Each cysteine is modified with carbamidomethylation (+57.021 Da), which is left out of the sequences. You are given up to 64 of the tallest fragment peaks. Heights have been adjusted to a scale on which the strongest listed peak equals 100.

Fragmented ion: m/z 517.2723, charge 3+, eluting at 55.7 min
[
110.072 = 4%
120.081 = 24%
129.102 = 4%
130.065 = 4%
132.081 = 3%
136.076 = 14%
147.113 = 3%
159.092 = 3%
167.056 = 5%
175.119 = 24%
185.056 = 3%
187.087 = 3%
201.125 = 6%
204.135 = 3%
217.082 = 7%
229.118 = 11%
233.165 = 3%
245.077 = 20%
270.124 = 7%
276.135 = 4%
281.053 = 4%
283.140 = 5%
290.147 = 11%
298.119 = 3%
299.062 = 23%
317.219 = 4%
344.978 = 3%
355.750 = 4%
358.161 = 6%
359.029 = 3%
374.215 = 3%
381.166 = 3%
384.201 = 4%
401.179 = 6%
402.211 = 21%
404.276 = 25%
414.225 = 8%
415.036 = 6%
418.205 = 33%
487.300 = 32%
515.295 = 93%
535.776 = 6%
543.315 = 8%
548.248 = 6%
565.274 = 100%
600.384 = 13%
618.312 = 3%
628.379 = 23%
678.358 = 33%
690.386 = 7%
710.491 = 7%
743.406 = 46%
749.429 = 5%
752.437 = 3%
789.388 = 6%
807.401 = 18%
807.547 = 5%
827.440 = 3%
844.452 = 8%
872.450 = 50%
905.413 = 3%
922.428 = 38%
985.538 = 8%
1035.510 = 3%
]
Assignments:
175.12 → y1+ +R
290.15 → y2+ +D
418.21 → y3+ +Q
565.27 → y4+ +F
283.14 → y4++
678.36 → y5+ +L
807.40 → y6+ +E
922.43 → y7+ +D
1035.51 → y8+ +I
402.21 → b4+
515.30 → b5+ +I
628.38 → b6+ +I
743.41 → b7+ +D
872.45 → b8+ +E
985.54 → b9+ +L
401.18 → y3-NH3+
548.25 → y4-NH3+
789.39 → y6-H2O+
384.20 → b4-H2O+
374.22 → a4+
487.30 → a5+
600.38 → a6+
844.45 → a8+
201.13 → internal SI
217.08 → internal DE-CO
229.12 → internal ID
245.08 → internal DE
276.14 → internal FQ
358.16 → internal IDE
120.08 → imm(F)
Candidate sequences:
  RASSIIDELFQDR: almost certain
Modifications: none | Molecular formula: C66H108N20O23 | Theoretical neutral mass: 1548.7896 Da | Precursor error: +3.5 ppm | Backbone bonds with an ion: 9 of 12 | Protein's organism: Homo sapiens | Measured neutral mass: 1548.795 Da | Order taken from the database: R1-S4

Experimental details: The analysed material came from Homo sapiens. The peptide ions were fragmented by HCD.